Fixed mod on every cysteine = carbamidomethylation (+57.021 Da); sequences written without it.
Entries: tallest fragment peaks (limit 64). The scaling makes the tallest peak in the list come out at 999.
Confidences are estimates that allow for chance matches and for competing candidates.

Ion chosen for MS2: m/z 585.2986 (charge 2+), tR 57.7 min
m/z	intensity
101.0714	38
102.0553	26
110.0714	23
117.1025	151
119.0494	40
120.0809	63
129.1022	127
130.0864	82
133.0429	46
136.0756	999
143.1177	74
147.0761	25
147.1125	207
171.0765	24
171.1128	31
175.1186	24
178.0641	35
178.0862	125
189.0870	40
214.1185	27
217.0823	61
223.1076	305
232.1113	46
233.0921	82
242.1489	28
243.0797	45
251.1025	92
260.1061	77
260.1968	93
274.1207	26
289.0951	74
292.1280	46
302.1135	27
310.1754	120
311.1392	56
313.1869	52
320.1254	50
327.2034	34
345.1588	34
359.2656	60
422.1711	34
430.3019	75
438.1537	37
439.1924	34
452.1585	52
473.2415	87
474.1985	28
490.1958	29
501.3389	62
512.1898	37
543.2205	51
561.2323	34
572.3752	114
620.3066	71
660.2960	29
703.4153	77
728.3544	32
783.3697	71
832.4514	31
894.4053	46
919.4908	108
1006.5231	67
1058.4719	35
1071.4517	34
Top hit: YSSEMAAAVIK
Assignment confidence: secure, 99%
Chemical formula: C51H84N12O17S | Mass error: +2.4 ppm | Matched intensity: 62% | Bonds covered: 10 of 10 | Protein: Uncharacterized protein (CHLRE_12g522150v5, A0A2K3D452) | Protein positions: 219-229 | Neutral mass: 1168.583 Da
What each peak is:
* 102.0553 = imm(E)
* 129.1022 = y1-H2O
* 130.0864 = y1-NH3
* 136.0756 = imm(Y)
* 143.1177 = internal AV-CO
* 147.1125 = y1
* 171.1128 = internal AV
* 189.0870 = internal SE-CO
* 214.1185 = internal AAA
* 217.0823 = internal SE
* 223.1076 = a2
* 233.0921 = b2-H2O
* 242.1489 = internal AAV
* 251.1025 = b2
* 260.1968 = y2
* 274.1207 = internal MAA
* 313.1869 = internal AAAV
* 320.1254 = b3-H2O
* 345.1588 = internal MAAA
* 359.2656 = y3
* 430.3019 = y4
* 501.3389 = y5
* 572.3752 = y6
* 703.4153 = y7
* 832.4514 = y8
* 919.4908 = y9
* 1006.5231 = y10

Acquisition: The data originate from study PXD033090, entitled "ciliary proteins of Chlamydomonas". Sample from Chlamydomonas reinhardtii. The sample: strain: 21gr (CC-1690, mt+); genotype: wild type; material: cilia. Protease: trypsin. Spectra were recorded on Q Exactive HF using HCD fragmentation.